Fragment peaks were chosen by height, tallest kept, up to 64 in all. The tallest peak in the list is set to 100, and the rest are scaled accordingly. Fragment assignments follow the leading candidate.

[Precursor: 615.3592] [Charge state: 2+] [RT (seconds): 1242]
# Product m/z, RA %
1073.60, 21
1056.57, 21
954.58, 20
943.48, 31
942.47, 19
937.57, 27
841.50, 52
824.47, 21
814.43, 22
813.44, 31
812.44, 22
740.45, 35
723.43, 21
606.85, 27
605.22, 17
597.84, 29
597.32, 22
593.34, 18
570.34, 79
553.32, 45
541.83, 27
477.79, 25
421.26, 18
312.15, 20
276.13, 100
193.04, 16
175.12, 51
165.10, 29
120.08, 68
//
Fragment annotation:
ion	m/z
y1	175.12
y5	570.34
y7	740.45
y8	841.50
y8^2	421.26
y9	954.58
y9^2	477.79
y10^2	541.83
b2	276.13
y5-NH3	553.32
y7-NH3	723.43
y8-NH3	824.47
y9-NH3	937.57
p-NH3^2	606.85
imm. F	120.08
Best match: FQLTGIPAARR
ID confidence: very high, 99%
Monoisotopic mass: 1228.7040 Da
Cleavages seen: 6 of 10
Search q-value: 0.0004
Taxon: Eubacterium maltosivorans
Precursor neutral mass: 1228.704 Da

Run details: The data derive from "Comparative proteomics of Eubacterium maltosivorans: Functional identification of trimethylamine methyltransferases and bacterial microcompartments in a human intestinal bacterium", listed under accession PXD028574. The sample originates from Eubacterium maltosivorans. Eubacterium maltosivorans, a human gut bacterium, was grown on different quaternary amines (carnitine, choline, betaine) and a further condition to identify proteins such as trimethylamine methyltransferases and bacterial microcompartment proteins involved in their degradation. Each condition was done in two biological replicates and analysed by shotgun proteomics. Sample details: material: cells; medium: basal medium with 2.5 g/L peptone and 2.5 g/L yeast extract; time: late exponential phase. Proteins were digested with trypsin. Measured on Orbitrap Exploris 480 (HCD).